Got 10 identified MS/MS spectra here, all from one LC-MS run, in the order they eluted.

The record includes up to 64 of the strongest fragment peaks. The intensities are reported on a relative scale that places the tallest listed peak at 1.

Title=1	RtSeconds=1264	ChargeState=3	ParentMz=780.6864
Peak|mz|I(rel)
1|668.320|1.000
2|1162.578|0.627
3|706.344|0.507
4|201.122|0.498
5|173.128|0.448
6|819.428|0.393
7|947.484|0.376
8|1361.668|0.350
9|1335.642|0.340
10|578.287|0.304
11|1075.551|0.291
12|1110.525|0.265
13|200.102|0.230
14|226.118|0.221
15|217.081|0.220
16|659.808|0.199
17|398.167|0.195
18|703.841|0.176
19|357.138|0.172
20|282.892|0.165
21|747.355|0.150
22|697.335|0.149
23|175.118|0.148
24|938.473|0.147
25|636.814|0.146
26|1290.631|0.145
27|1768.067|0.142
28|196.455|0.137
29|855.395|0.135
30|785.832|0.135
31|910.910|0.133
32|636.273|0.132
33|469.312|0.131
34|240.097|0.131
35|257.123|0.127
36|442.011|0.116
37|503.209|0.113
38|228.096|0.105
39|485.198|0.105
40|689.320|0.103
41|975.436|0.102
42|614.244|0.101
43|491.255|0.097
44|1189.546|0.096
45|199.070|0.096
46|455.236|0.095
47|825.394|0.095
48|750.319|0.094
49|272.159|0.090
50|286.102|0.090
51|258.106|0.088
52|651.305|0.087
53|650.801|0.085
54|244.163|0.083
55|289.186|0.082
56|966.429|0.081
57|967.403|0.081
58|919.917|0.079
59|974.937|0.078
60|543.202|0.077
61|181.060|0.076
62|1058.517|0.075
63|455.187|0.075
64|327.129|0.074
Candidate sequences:
#1 GTSEQQTDSAPQGDLQNQGNHK (90%)
Calculated monoisotopic mass: 2339.0374 Da
Cleavages seen: 10 of 21
Organism: Sparus aurata
Observed mass: 2339.037 Da
Annotation: 228.096 b3-18, 357.138 b4-18, 398.167 int PQGD, 455.236 y4, 485.198 b5-18, 503.209 b5, 614.244 b6-17, 659.808 y12-17^2, 668.320 y12^2, 697.335 y6, 703.841 y13^2, 747.355 y14^2, 825.394 y7, 855.395 y16^2, 910.910 y17-17^2, 938.473 y8, 974.937 y18-17^2, 975.436 y18-17^2 iso1, 1110.525 y10, 1335.642 y12

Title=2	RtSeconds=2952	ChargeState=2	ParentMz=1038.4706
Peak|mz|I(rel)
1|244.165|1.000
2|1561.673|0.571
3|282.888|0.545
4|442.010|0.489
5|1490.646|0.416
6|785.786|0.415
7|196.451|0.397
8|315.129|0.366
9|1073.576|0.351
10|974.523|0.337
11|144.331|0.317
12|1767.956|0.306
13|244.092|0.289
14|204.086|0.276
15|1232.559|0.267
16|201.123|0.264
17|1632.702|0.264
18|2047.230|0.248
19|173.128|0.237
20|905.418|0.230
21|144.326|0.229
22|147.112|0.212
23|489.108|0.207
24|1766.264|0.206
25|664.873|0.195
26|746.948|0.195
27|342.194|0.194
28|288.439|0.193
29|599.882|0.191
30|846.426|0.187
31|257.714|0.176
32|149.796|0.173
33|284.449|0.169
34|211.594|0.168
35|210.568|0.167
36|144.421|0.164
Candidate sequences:
#1 TVDQAAEESEETEDQAVPK (90%)
Calculated monoisotopic mass: 2074.9179 Da
Cleavages seen: 7 of 18
Organism: Sparus aurata
Observed mass: 2074.927 Da
Annotation: 147.112 y1, 173.128 a2, 201.123 b2, 244.165 y2, 315.129 int DQA, 1232.559 y11, 1490.646 y13, 1561.673 y14, 1632.702 y15

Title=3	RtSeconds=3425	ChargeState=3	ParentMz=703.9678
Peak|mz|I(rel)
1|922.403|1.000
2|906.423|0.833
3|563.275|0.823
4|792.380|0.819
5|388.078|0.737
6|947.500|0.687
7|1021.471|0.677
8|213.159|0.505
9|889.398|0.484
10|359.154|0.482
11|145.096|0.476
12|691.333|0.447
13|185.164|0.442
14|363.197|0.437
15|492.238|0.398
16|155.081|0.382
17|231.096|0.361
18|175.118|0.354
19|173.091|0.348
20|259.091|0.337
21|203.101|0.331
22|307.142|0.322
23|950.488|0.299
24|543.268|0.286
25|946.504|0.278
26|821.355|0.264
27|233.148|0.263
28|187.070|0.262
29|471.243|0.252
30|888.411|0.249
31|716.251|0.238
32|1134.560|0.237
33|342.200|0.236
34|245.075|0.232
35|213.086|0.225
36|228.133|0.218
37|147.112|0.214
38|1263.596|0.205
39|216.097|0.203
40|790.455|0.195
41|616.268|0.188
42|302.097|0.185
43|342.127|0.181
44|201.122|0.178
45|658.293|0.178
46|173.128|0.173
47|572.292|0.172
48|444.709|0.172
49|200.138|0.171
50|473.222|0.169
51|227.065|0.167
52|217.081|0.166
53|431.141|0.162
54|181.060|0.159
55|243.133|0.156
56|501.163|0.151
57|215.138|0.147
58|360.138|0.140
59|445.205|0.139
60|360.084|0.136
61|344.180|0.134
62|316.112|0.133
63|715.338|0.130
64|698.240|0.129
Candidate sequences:
#1 ATEDEDGEEIVTYDHVC[Carbamidomethyl]K (99%)
Calculated monoisotopic mass: 2108.8844 Da
Cleavages seen: 10 of 17
Organism: Sparus aurata
Observed mass: 2108.882 Da
Annotation: 145.096 a2, 147.112 y1, 155.081 b2-18, 173.091 b2, 302.097 int EDG, 307.142 y2, 316.112 int GEE, 342.200 int EIV, 431.141 int EDGE, 471.243 int EEIV, 543.268 y4, 658.293 y5, 821.355 y6, 922.403 y7, 1021.471 y8, 1134.560 y9, 1263.596 y10

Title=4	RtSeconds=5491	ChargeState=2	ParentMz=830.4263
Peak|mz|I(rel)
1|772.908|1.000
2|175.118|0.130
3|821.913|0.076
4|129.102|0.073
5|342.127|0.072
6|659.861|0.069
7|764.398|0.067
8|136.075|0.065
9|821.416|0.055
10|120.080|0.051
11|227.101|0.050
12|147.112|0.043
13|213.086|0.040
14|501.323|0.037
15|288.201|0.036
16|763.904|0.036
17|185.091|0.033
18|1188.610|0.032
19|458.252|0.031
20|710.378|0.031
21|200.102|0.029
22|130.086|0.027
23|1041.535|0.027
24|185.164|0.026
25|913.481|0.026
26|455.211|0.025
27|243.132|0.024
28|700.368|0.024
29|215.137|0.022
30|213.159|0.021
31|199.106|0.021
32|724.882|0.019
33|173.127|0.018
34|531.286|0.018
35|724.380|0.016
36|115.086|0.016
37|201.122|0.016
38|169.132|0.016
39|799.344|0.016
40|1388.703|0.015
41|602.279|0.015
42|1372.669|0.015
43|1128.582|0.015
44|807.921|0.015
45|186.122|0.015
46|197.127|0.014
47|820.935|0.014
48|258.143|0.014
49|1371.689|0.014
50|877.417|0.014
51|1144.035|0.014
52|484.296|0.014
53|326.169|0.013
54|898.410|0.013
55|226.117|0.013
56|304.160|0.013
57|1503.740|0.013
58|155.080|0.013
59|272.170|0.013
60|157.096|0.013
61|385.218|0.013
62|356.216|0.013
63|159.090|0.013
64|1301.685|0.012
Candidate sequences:
#1 DPELFQNVSEGLRR (99%)
Calculated monoisotopic mass: 1658.8376 Da
Cleavages seen: 7 of 13
Organism: Sparus aurata
Observed mass: 1658.838 Da
Annotation: 120.080 immonium F, 175.118 y1, 185.091 a2, 199.106 int PE-28, 213.086 b2, 215.137 int EL-28, 227.101 int PE, 243.132 int EL, 342.127 b3, 455.211 b4, 484.296 y4-17, 501.323 y4, 602.279 b5, 659.861 y11^2, 700.368 y6-17, 724.380 y12^2, 724.882 y12^2 iso1, 763.904 y13-18^2, 764.398 y13-17^2, 772.908 y13^2, 821.416 precursor-18^2, 821.913 precursor-17^2, 913.481 y8-17, 1041.535 y9-17, 1188.610 y10-17, 1301.685 y11-17

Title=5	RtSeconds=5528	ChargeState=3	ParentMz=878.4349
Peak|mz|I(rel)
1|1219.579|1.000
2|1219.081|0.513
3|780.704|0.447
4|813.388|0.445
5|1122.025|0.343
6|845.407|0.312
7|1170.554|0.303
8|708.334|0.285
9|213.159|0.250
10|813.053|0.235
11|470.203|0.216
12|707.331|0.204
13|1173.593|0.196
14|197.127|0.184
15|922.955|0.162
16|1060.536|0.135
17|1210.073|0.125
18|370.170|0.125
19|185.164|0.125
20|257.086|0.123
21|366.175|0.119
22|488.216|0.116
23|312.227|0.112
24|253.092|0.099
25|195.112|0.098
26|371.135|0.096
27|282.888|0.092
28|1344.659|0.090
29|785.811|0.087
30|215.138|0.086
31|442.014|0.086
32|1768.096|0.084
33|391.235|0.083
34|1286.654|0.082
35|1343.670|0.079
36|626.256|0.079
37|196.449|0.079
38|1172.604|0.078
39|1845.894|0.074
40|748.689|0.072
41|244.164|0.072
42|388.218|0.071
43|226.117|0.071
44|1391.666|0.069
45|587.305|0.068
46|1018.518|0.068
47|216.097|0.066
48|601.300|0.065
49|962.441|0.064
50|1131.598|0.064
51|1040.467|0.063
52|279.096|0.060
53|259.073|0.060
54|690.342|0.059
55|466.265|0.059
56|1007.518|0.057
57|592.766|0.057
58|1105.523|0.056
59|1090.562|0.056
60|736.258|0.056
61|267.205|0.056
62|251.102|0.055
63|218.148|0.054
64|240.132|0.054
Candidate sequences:
#1 VPPPPGEDIRESWQNEEVSVSGPK (90%)
Calculated monoisotopic mass: 2632.2769 Da
Cleavages seen: 7 of 23
Organism: Sparus aurata
Observed mass: 2632.283 Da
Annotation: 197.127 b2, 244.164 y2, 388.218 y4, 391.235 b4, 780.704 y21^3, 813.053 y22^3, 813.388 y22^3 iso1, 845.407 y23^3, 922.955 y16^2, 1122.025 y20^2, 1170.554 y21^2, 1210.073 y22-18^2, 1219.081 y22^2, 1219.579 y22^2 iso1

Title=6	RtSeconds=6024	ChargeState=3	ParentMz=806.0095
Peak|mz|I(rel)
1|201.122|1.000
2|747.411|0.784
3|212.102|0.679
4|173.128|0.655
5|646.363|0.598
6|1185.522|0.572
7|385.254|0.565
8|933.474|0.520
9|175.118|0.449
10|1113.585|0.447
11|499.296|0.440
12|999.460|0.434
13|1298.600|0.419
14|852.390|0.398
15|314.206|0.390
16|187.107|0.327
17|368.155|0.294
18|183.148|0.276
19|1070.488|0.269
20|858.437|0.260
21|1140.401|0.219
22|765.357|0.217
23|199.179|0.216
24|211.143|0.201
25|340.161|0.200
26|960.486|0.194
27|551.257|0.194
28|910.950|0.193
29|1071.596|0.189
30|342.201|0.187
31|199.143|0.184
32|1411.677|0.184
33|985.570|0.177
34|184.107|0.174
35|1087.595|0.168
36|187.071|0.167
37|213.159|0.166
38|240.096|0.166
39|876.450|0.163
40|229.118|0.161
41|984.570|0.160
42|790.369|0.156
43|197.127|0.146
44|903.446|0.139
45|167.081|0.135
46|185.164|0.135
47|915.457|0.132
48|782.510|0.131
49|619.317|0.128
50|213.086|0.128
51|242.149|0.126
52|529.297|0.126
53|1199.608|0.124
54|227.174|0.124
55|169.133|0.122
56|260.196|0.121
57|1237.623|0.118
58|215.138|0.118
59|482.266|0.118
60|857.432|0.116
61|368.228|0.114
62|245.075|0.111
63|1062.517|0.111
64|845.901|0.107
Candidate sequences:
#1 DVPNPNQEDDDDEGETFNPLR (90%)
Calculated monoisotopic mass: 2415.0099 Da
Cleavages seen: 8 of 20
Organism: Sparus aurata
Observed mass: 2415.007 Da
Annotation: 175.118 y1, 187.107 a2, 340.161 int PNQ, 368.228 y3-17, 385.254 y3, 482.266 y4-17, 499.296 y4, 551.257 int PNPNQ, 646.363 y5, 747.411 y6, 858.437 y7-18, 876.450 y7, 915.457 y8-18, 933.474 y8, 1062.517 y9
Probably co-isolated: TVILDAFSSSSEEVK [z=2] - 201.122 b2, 314.206 b3, 765.357 y7, 852.390 y8, 999.460 y9, 1070.488 y10, 1185.522 y11, 1298.600 y12

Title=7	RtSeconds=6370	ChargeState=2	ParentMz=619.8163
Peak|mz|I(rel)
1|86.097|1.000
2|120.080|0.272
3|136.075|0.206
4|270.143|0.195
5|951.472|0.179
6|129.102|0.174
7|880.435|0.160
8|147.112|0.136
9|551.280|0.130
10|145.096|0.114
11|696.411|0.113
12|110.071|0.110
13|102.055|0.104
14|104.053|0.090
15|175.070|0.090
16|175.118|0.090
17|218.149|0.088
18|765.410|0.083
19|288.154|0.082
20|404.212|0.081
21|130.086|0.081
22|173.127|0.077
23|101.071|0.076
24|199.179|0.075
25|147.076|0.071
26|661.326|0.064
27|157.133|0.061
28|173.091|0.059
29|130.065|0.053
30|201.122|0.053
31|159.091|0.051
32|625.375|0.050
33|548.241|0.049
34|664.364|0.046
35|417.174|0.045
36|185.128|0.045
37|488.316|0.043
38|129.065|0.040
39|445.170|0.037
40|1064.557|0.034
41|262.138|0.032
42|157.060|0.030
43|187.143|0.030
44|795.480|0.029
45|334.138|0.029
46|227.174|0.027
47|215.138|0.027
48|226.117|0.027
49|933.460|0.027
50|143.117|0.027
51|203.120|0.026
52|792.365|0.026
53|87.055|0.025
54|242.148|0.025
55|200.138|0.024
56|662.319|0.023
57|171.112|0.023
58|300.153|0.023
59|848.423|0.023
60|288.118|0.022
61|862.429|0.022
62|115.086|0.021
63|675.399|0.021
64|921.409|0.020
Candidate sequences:
#1 SSLADTIFGEAK (99%)
Calculated monoisotopic mass: 1237.6190 Da
Cleavages seen: 9 of 11
Organism: Sparus aurata
Observed mass: 1237.618 Da
Annotation: 86.097 immonium L/I, 102.055 immonium E, 120.080 immonium F, 129.102 y1-18, 130.086 y1-17, 147.076 a2, 147.112 y1, 157.060 b2-18, 157.133 int LA-28, 175.070 b2, 185.128 int LA, 187.143 int TI-28, 200.138 y2-18, 201.122 y2-17, 215.138 int TI, 218.149 y2, 270.143 b3-18, 288.118 int ADT, 288.154 b3, 300.153 int LAD, 334.138 int FGE, 404.212 y4, 551.280 y5, 664.364 y6, 765.410 y7, 862.429 y8-18, 880.435 y8, 933.460 y9-18, 951.472 y9, 1064.557 y10

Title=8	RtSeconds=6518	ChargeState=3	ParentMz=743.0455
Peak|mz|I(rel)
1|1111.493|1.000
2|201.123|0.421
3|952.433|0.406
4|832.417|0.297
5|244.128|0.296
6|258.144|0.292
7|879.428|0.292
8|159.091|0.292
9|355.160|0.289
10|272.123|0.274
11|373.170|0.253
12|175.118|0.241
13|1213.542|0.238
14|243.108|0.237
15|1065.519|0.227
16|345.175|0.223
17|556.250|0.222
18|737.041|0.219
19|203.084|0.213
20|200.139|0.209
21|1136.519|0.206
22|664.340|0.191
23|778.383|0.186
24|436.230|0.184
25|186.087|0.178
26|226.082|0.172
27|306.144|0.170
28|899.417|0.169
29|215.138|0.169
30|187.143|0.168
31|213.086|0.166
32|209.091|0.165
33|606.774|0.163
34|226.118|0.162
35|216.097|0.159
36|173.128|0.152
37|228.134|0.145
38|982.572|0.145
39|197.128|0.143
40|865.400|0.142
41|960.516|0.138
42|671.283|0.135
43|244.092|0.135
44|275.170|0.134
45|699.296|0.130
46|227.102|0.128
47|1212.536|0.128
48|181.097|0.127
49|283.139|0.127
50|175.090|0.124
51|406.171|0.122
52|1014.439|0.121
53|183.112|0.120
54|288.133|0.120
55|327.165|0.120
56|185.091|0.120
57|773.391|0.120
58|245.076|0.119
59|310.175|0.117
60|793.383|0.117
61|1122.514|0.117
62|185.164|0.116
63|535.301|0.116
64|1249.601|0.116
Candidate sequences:
#1 QPLTNQEVEDLKWELEQK (90%)
Calculated monoisotopic mass: 2226.1168 Da
Cleavages seen: 5 of 17
Organism: Sparus aurata
Observed mass: 2226.115 Da
Annotation: 159.091 immonium W, 209.091 b2-17, 226.118 b2, 258.144 y2-17, 275.170 y2, 664.340 b6-18, 737.041 precursor-18^3, 773.391 y12^2, 793.383 b7-18, 832.417 y6, 960.516 y7, 1136.519 b10-18, 1249.601 b11-18

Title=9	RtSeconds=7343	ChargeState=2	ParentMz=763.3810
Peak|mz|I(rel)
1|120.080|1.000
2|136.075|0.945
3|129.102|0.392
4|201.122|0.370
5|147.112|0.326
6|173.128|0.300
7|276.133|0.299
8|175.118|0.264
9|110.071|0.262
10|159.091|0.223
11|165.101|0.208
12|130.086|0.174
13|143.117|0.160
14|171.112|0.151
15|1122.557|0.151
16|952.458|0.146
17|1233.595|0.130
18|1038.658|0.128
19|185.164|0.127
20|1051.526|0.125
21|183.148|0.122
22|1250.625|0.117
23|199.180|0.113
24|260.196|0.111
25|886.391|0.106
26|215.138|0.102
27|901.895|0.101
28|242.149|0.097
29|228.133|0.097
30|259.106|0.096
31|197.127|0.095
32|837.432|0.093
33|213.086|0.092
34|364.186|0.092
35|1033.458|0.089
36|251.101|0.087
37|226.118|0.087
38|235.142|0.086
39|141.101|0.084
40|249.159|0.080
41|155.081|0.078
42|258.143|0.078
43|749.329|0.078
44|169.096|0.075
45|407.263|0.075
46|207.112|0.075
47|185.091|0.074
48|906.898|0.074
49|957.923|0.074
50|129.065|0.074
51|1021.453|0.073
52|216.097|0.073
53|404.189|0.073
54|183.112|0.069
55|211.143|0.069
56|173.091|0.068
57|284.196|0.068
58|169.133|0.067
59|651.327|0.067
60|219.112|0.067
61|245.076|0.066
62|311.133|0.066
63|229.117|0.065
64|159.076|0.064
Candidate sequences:
#1 FQQAVDSVEDFLK (99%)
Calculated monoisotopic mass: 1524.7460 Da
Cleavages seen: 9 of 12
Organism: Sparus aurata
Observed mass: 1524.747 Da
Annotation: 120.080 immonium F, 129.102 y1-18, 130.086 y1-17, 147.112 y1, 259.106 b2-17, 260.196 y2, 276.133 b2, 404.189 b3, 407.263 y3, 651.327 y5, 837.432 y7, 952.458 y8, 1051.526 y9, 1122.557 y10, 1233.595 y11-17, 1250.625 y11

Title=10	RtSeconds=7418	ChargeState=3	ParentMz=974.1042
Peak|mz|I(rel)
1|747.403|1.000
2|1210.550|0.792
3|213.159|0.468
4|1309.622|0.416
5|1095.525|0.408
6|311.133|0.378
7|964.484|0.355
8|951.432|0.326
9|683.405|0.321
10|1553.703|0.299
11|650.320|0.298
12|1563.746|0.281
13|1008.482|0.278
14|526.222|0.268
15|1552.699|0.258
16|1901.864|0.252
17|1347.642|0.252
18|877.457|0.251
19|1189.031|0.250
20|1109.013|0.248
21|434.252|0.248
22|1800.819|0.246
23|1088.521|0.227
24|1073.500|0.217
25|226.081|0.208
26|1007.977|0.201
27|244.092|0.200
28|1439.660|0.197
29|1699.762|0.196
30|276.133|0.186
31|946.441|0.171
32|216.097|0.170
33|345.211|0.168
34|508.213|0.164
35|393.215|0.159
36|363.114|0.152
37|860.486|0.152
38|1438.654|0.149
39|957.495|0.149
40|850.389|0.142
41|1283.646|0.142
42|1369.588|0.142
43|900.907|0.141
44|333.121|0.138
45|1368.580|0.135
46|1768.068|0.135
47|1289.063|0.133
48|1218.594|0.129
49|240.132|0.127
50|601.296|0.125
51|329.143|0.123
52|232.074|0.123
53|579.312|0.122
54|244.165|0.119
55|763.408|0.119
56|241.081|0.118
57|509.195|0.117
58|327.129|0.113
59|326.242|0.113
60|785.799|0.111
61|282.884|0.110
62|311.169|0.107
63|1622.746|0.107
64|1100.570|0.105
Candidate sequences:
#1 EAQNTC[Carbamidomethyl]AMLTTFNEVDMSNISEMRK (99%)
Calculated monoisotopic mass: 2919.2871 Da
Cleavages seen: 18 of 24
Organism: Sparus aurata
Observed mass: 2919.291 Da
Annotation: 216.097 int NT, 226.081 int NE-18, 232.074 int C[Carbamidomethyl]A, 244.092 int NE, 311.133 b3-18, 329.143 b3, 333.121 int TC[Carbamidomethyl]A, 363.114 int C[Carbamidomethyl]AM, 434.252 y3, 526.222 b5-18, 650.320 y5, 763.408 y6, 850.389 y14^2, 877.457 y7, 900.907 y15^2, 951.432 y16^2, 964.484 y8, 1007.977 y17^2, 1008.482 y17^2 iso1, 1073.500 y18^2, 1095.525 y9, 1109.013 y19^2, 1189.031 y20^2, 1210.550 y10, 1309.622 y11, 1368.580 b12, 1369.588 b12 iso1, 1438.654 y12, 1439.660 y12 iso1, 1552.699 y13, 1553.703 y13 iso1, 1699.762 y14, 1800.819 y15, 1901.864 y16

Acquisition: Origin (species): Sparus aurata. The sample: material: skin mucus; treatment: hypoxia. Cleaved with trypsin. Instrument used: Q Exactive.